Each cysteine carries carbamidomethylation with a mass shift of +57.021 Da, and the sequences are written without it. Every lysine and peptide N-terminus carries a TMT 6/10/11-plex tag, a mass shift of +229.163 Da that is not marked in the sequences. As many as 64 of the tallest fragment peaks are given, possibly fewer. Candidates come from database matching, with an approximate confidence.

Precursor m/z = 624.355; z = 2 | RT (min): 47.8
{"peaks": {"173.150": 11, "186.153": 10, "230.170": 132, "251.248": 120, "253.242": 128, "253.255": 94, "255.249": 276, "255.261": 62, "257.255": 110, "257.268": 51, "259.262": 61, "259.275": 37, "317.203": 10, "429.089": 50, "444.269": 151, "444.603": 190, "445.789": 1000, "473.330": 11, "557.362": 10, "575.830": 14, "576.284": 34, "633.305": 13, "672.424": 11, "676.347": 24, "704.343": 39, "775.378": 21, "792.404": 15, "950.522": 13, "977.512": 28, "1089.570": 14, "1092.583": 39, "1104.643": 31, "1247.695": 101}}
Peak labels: y2 (473.33), y5 (672.42), b1 (317.20), b4 (576.28), b5 (633.31), b6 (704.34), b7 (775.38), a6 (676.35), p (1247.70), cleaved tag (230.17)
Suggested sequence: SSGDGAAKP
Posterior probability: 0.90
Other candidates: none found
Mods: only the fixed ones
Elemental formula: C47[13C]8H92N12[15N]2O18
Calculated monoisotopic mass: 1246.6923 Da
From protein: Thyroid hormone receptor associated protein 3b (A0A3Q2DLH1)
Protein positions: 879-887
Organism: Cyprinodon variegatus
Order not shown by the fragments: S2-D4, K8-P9

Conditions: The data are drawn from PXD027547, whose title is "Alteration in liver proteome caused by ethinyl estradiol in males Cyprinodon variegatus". The analysed material came from Cyprinodon variegatus. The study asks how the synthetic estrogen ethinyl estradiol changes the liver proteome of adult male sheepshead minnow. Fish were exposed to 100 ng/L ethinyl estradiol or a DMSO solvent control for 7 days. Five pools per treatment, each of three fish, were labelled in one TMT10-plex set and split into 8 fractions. Recorded for this sample: run type: fraction series; material: liver; sex: male; TMT mix: 5 ethinyl estradiol 100 ng/L pools and 5 solvent control (DMSO) pools; time: 7 days exposure. Proteolysis was carried out with trypsin. Spectrometer: LTQ Orbitrap Elite.